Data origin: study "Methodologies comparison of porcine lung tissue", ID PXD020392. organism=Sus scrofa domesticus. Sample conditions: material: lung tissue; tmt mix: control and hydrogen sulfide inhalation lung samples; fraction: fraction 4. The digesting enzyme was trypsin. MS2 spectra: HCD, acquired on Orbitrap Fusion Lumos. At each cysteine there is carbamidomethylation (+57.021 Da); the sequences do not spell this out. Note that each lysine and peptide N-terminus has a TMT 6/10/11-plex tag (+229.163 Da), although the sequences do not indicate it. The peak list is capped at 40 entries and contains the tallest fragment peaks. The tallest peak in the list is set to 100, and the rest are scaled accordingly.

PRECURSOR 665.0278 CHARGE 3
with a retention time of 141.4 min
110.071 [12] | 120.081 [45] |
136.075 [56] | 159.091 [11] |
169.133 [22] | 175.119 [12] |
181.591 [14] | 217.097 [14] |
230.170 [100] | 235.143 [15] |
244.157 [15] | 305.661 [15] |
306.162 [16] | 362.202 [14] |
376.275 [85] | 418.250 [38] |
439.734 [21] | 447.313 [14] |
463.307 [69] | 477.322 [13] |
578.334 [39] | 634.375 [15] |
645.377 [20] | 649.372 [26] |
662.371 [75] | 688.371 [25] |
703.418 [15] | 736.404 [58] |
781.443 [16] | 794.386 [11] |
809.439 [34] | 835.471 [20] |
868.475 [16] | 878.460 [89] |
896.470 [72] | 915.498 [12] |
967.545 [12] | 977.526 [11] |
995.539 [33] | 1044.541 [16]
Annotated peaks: 120.081 is imm. F; 136.075 is imm. Y; 230.170 is whole tag; 376.275 is y1; 418.250 is b2; 463.307 is y2; 578.334 is y3; 634.375 is a4; 649.372 is y4; 662.371 is b4; 736.404 is y5; 781.443 is a5; 809.439 is b5; 835.471 is y6; 868.475 is a6; 878.460 is b6-H2O; 896.470 is b6; 967.545 is a7; 977.526 is b7-H2O; 995.539 is b7
Assignment: TSPFFSVYVSADSK (prob. 99%)
Formula: C87[13C]8H143N17[15N]2O27
Monoisotopic mass: 1992.0610 Da
Precursor error: +0.3 ppm
Backbone bonds with an ion: 11 of 13
Neutral mass: 1992.062 Da